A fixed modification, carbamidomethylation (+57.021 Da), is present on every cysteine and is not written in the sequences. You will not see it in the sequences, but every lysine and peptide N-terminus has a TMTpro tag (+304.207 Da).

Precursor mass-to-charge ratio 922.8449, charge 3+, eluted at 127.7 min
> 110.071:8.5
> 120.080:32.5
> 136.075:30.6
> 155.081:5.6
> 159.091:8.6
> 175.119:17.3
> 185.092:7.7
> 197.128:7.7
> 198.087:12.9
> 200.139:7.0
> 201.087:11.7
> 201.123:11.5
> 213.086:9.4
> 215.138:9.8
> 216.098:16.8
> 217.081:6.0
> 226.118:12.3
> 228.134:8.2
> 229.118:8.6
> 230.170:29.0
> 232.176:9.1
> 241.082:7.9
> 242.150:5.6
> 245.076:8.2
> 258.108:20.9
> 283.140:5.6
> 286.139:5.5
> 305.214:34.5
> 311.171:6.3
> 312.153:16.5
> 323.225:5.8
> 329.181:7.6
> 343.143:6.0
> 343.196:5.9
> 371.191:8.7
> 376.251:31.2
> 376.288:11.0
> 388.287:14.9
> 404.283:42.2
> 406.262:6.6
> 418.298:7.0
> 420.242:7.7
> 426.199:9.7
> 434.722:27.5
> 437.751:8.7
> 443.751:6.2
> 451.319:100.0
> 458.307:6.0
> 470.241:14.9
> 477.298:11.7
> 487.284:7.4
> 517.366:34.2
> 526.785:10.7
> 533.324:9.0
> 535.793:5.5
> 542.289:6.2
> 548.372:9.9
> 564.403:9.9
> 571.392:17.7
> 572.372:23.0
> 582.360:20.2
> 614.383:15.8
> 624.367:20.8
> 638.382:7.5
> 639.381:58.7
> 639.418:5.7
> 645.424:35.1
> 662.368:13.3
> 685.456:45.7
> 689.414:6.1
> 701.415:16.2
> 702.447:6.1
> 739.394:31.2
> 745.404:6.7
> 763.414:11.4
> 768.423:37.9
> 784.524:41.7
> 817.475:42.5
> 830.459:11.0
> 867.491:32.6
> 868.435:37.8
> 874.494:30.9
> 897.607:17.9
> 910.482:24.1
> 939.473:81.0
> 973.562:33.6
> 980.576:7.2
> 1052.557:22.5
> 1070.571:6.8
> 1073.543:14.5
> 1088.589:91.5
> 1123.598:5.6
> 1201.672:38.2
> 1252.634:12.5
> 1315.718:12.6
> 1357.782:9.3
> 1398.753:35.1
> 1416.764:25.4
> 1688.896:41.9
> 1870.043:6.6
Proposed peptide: VIQGDGVDINTLQEIVEGMK
Confidence in the match: 99%
PTMs: only the fixed ones; Elemental formula: C108[13C]14H206N26[15N]4O39S; Calculated monoisotopic mass: 2765.5130 Da; Mass error: -0.1 ppm; Share of listed intensity explained: 42%; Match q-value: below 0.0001; Precursor neutral mass: 2765.513 Da; Order not shown by the fragments: L12-E14
Peak labels:
451.319,y1
1088.589,b8
639.381,y3
817.475,b5
404.283,b1
1201.672,b9
768.423,y4
1398.753,b11-H2O
645.424,b3
305.214,tag ion
517.366,b2
973.562,b7
867.491,y5
874.494,b6
1416.764,b11
1052.557,y17-H2O 2+
582.360,y2
1315.718,b10
376.288,a1
371.191,internal LQE
329.181,internal INT
980.576,y6
1070.571,b8-H2O
311.171,internal INT-H2O
702.447,b4
343.196,internal TLQ
286.139,internal VEG

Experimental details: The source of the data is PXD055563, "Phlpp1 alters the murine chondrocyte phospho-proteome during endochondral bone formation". The sample was taken from Mus musculus. Experimental condition: material: chondrocytes; extract: total protein (unenriched); fraction: 06. Protease for the digest: trypsin. The instrument was Orbitrap Fusion Lumos.